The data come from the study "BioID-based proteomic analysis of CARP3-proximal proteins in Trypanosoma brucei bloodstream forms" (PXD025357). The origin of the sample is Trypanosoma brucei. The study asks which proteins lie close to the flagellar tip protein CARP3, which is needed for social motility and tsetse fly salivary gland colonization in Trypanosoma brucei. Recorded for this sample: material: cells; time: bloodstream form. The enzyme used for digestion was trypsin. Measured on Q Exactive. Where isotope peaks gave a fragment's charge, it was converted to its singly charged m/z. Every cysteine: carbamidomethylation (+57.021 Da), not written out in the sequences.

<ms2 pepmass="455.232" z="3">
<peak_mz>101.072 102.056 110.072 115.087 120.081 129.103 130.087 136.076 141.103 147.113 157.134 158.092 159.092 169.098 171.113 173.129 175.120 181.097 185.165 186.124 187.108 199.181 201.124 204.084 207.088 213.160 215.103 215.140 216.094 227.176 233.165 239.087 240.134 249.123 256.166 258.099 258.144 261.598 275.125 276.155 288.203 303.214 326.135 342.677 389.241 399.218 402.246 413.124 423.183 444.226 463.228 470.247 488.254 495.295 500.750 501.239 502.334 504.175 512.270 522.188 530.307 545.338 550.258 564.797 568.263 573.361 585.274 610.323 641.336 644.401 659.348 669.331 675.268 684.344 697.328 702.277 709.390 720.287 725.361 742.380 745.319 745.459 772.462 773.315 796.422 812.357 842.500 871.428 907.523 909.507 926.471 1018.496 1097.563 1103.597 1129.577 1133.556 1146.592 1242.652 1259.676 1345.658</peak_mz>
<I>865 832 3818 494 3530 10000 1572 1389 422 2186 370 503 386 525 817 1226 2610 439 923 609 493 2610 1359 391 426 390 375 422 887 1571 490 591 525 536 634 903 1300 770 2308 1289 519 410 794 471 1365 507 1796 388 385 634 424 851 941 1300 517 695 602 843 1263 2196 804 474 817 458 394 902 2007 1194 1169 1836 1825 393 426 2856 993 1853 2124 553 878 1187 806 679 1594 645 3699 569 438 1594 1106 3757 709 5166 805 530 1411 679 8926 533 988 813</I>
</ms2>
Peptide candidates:
  HHCSPTAALIEK: 99%
Modifications: only the fixed ones | Formula: C58H94N18O18S | Bonds covered: 7 of 11 | Species: Trypanosoma brucei
Interpreted peaks:
102.06 → imm E
110.07 → imm H
129.10 → y1-18
130.09 → y1-17
147.11 → y1
258.14 → y2-18
261.60 → b4^2
275.13 → b2
276.16 → y2
389.24 → y3
504.18 → b4-18
522.19 → b4
573.36 → y5
644.40 → y6
702.28 → b6-18
720.29 → b6
773.32 → b7-18
842.50 → y8